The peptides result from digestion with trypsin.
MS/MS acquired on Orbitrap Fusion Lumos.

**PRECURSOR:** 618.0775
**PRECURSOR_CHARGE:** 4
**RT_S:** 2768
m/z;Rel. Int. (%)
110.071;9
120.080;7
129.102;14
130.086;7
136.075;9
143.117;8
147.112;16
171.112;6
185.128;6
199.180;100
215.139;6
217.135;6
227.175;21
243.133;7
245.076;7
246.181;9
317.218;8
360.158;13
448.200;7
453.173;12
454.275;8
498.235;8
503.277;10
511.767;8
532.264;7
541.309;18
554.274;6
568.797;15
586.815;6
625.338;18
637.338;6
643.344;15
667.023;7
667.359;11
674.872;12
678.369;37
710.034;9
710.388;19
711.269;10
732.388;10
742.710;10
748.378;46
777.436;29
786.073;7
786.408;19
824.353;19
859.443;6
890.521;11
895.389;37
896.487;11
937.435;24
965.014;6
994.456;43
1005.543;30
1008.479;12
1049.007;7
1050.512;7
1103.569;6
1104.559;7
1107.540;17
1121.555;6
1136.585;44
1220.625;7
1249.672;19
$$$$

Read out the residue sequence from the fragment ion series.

Neutral mass 2468.281 Da (precursor m/z 618.0775, 4+).

y series (read from the C-terminus; start 19.018, water plus a proton):
y1 147.112: +128.094 = K
y2 246.181: +99.069 = V
y3 317.218: +71.037 = A
y4 454.275: +137.057 = H
y5 541.309: +87.034 = S
y6 678.369: +137.060 = H
y7 777.436: +99.067 = V
y8 890.521: +113.085 = L/I
y9 1005.543: +115.022 = D
y10 1136.585: +131.042 = M
y11 1249.672: +113.087 = L/I
Between the last y ion and the whole peptide (MH+): 1219.62 = a gap that this step does not resolve

From a start of one proton (1.007), the b ions read from the N-terminal end:
b2 227.175: +226.168 = possibly L/I + L/I
b? 937.435: +710.260 = a gap that this step does not resolve
b? 1050.512: +113.077 = L/I
b? 1121.555: +71.043 = A
b? 1220.625: +99.070 = V

The steps fix [226.168][710.260]LAVLMDLVHSHAVK, where a mass stands for residues that they leave open. Any L could be I.

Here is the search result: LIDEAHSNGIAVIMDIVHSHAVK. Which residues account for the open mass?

226.168 Da is LI, whose residues add up to 226.168.
710.260 Da is DEAHSNG, whose residues add up to 710.262.
The whole peptide comes to 2468.285 Da, against 2468.281 measured.

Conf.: 0.99
Fragment ions: 110.071 [imm. H], 129.102 [y_1-H2O], 130.086 [y_1-NH3], 143.117 [int GI-CO], 147.112 [y_1], 171.112 [int GI], 185.128 [int IA], 199.180 [a_2], 227.175 [b_2], 245.076 [int DE], 246.181 [y_2], 317.218 [y_3], 360.158 [int IMD], 453.173 [int DEAH], 454.275 [y_4], 503.277 [y_9++], 541.309 [y_5], 568.797 [y_10++], 625.338 [y_11++], 643.344 [y_18+++], 667.023 [y_19+++], 667.359 [b_13++], 674.872 [y_12++], 678.369 [y_6], 710.034 [y_20+++], 710.388 [y_13++], 748.378 [y_21+++], 777.436 [y_7], 786.073 [y_22+++], 786.408 [y_22+++ 13C], 890.521 [y_8], 937.435 [b_9], 1005.543 [y_9], 1050.512 [b_10], 1121.555 [b_11], 1136.585 [y_10], 1220.625 [b_12], 1249.672 [y_11]